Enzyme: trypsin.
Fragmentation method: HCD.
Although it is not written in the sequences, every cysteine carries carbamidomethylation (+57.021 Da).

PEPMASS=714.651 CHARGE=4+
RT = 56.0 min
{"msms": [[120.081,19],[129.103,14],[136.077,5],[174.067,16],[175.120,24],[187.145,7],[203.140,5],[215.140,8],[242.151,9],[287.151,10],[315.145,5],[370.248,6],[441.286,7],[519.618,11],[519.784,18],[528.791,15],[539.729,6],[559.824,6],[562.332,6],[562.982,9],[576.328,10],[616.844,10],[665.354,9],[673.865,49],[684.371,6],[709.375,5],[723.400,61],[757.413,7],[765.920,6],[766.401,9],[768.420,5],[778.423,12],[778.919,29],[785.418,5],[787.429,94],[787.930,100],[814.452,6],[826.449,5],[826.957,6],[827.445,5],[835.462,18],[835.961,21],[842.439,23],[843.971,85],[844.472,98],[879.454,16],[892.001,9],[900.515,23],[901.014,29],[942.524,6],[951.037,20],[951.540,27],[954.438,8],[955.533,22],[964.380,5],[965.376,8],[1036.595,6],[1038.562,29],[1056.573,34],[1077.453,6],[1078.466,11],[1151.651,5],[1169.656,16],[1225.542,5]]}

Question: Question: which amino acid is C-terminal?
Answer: That is arginine (R).

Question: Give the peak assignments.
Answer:
120.081 → immonium F
175.120 → y1+
187.145 → internal LT-CO
215.140 → internal LT
242.151 → internal QL
370.248 → b3+
441.286 → b4+
519.784 → b10-H2O++
528.791 → b10++
559.824 → y8++
562.982 → y13+++
576.328 → b11-H2O++
616.844 → y9++
665.354 → y10-NH3++
673.865 → y10++
684.371 → b6+
723.400 → y11++
778.919 → y12-NH3++
785.418 → b7+
787.429 → y12++
787.930 → y12++ M+1
835.462 → y13-NH3++
835.961 → y13-NH3++ M+1
842.439 → b8+
843.971 → y13++
844.472 → y13++ M+1
892.001 → y14-NH3++
900.515 → y14++
901.014 → y14++ M+1
942.524 → y15-NH3++
951.037 → y15++
951.540 → y15++ M+1
955.533 → b9+
1038.562 → b10-H2O+
1056.573 → b10+
1151.651 → b11-H2O+
1169.656 → b11+

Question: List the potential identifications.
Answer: KQLAQDTGLTILQVNNWFINARRR (confidence 0.99)

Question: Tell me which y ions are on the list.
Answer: y1, y8, y9, y10, y11, y12, y13, y14 and y15.

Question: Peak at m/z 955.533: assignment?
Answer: m/z 955.533: b9+, the first 9 residues (KQLAQDTGL), charge 1+.

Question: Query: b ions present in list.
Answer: b3, b4, b6, b7, b8, b9, b10 and b11.

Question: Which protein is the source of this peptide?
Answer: Putative homeobox protein Meis3-like 1 (MEIS3P1, A6NDR6), residues 195 to 218 (other genes whose proteins hold it: 3).